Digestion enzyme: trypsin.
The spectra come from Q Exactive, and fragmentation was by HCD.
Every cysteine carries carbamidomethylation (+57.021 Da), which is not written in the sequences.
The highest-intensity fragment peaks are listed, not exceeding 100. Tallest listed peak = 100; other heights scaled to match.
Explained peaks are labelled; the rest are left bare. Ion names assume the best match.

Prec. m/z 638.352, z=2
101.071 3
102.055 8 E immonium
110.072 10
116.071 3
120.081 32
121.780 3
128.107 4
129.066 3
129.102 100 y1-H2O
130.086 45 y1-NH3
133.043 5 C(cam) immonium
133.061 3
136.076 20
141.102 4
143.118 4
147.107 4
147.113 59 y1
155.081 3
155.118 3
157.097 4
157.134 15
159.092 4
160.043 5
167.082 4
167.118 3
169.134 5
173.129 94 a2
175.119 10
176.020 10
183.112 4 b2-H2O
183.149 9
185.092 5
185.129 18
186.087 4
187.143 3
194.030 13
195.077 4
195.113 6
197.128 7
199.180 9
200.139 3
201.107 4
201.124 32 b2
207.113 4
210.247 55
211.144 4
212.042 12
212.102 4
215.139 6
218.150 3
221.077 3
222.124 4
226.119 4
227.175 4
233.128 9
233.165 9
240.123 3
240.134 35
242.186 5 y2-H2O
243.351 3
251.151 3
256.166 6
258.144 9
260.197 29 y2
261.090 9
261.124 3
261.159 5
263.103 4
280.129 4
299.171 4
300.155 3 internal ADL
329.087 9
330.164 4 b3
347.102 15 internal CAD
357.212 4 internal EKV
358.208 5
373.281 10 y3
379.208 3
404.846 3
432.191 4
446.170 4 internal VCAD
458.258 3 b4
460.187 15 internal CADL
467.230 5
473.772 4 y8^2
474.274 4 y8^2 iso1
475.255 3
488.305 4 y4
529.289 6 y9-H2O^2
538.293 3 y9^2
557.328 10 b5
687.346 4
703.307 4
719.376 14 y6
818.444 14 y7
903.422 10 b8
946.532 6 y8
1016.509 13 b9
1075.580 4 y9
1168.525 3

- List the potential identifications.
  - SLEKVCADLIK (very high)

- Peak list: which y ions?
  y1, y2, y3, y4, y6, y7, y8 and y9.

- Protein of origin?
  Small ribosomal subunit protein uS10 (A0A1I8GGL3), residues 163 to 173 (shared; other genes: 6).

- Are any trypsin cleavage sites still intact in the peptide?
  1 found, after K4.

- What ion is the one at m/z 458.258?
  m/z 458.258 represents b4, namely the first 4 residues (SLEK), charge 1+.